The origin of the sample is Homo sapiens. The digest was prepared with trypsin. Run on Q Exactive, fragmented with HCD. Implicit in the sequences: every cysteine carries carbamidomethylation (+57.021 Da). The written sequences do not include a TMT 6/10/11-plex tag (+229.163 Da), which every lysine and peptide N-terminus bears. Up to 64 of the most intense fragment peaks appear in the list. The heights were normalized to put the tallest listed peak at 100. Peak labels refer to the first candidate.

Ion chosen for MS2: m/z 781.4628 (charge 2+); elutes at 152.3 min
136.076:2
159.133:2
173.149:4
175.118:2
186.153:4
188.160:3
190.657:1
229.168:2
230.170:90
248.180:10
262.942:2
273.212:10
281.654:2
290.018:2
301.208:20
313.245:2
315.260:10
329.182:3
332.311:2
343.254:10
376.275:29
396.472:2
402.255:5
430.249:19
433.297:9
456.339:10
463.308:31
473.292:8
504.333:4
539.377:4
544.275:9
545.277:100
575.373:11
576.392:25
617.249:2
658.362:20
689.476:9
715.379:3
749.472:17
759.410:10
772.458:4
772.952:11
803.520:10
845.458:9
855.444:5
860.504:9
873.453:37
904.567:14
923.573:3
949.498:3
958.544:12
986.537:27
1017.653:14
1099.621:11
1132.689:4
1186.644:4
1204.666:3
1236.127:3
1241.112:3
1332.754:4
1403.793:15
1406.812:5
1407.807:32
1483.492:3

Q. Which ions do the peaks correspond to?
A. [(376.275, "y1 +K"), (463.308, "y2 +S"), (576.392, "y3 +L"), (689.476, "y4 +I"), (803.520, "y5 +N"), (904.567, "y6 +T"), (1017.653, "y7 +I"), (301.208, "b1 +A"), (430.249, "b2 +E"), (545.277, "b3 +D"), (658.362, "b4 +I"), (759.410, "b5 +T"), (873.453, "b6 +N"), (986.537, "b7 +I"), (1099.621, "b8 +L"), (1186.644, "b9 +S"), (855.444, "b6-H2O"), (273.212, "a1"), (845.458, "a6"), (958.544, "a7"), (772.458, "p-H2O^2"), (772.952, "p-NH3^2"), (329.182, "internal-ITN"), (230.170, "intact tag")]

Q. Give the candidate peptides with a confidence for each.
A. AEDITNILSK (prob. 99%)

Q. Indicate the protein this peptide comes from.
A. Vitamin D-binding protein (GC, P02774), residues 255 to 264.